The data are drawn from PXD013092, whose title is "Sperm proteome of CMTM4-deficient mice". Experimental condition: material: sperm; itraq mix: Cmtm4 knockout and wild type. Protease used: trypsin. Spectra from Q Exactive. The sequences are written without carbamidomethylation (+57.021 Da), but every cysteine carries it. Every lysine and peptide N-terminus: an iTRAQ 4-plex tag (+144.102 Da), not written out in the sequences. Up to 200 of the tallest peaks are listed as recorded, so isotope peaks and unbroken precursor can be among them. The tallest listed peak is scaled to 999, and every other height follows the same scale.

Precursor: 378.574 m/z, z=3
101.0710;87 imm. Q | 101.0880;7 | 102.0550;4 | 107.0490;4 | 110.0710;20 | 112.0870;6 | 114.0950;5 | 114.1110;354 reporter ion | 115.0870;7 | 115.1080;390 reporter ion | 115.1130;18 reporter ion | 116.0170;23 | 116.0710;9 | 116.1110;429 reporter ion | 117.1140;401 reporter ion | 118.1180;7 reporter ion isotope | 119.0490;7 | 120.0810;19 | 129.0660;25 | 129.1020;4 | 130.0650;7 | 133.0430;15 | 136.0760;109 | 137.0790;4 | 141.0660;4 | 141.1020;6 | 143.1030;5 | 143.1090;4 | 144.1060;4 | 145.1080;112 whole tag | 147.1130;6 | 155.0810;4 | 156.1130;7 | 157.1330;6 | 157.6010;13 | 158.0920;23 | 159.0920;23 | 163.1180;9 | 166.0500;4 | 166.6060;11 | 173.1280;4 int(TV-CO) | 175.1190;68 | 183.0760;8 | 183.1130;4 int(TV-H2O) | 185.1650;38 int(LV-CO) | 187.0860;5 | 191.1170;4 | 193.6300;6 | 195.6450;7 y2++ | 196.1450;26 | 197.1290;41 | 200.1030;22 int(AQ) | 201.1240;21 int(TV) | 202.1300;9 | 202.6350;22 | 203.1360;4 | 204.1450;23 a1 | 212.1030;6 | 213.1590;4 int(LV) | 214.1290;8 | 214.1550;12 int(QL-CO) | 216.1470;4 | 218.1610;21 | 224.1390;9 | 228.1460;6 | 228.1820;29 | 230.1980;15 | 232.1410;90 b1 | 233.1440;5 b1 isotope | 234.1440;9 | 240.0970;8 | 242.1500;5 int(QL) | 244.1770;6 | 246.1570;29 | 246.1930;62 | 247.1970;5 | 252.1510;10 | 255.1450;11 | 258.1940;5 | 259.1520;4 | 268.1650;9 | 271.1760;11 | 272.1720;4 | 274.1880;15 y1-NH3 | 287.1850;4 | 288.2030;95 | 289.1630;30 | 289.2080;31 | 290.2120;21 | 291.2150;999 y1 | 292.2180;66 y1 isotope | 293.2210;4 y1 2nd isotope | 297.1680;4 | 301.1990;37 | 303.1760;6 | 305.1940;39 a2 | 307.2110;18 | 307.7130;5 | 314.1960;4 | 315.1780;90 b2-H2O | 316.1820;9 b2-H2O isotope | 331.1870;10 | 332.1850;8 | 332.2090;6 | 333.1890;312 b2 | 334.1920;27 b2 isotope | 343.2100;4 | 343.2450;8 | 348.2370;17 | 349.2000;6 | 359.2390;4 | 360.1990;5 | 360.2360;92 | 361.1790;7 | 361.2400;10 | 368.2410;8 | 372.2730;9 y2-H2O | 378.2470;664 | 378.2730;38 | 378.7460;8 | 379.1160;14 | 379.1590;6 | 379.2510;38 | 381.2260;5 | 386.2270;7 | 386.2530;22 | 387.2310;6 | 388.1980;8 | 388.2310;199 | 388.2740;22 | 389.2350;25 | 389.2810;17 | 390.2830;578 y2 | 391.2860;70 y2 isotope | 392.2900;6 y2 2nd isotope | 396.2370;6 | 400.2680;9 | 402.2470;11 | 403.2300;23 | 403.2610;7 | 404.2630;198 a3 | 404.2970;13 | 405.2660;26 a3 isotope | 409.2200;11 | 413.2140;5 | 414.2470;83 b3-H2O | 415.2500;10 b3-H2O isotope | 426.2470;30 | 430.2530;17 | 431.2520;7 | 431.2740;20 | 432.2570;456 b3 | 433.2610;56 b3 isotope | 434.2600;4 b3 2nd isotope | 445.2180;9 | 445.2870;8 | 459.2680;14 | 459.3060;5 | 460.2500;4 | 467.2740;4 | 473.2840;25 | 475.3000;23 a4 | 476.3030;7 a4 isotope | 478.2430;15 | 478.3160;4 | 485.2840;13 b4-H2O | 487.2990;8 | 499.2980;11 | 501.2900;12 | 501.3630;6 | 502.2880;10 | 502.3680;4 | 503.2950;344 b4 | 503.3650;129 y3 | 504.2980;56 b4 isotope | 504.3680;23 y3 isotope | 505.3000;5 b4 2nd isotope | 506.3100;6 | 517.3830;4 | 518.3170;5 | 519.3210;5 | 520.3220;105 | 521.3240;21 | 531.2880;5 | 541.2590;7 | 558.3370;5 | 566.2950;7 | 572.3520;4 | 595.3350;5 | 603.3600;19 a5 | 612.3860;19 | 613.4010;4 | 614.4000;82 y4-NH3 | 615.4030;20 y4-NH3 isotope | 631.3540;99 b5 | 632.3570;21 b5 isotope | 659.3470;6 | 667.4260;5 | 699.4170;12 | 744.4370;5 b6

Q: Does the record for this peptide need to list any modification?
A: The answer is no.

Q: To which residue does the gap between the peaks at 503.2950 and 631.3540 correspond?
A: A gap of 128.0590 fits glutamine (Q), residue mass 128.0586.

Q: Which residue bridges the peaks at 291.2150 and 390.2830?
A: For a gap of 99.0680, the match is valine (V), with residue mass 99.0684.

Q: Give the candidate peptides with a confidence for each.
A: STVAQLVK (confidence 99%)

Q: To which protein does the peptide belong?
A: ATP synthase F(1) complex subunit alpha, mitochondrial (Atp5f1a, Q03265), residues 254 to 261.

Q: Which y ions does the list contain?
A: y1, y2 and y3.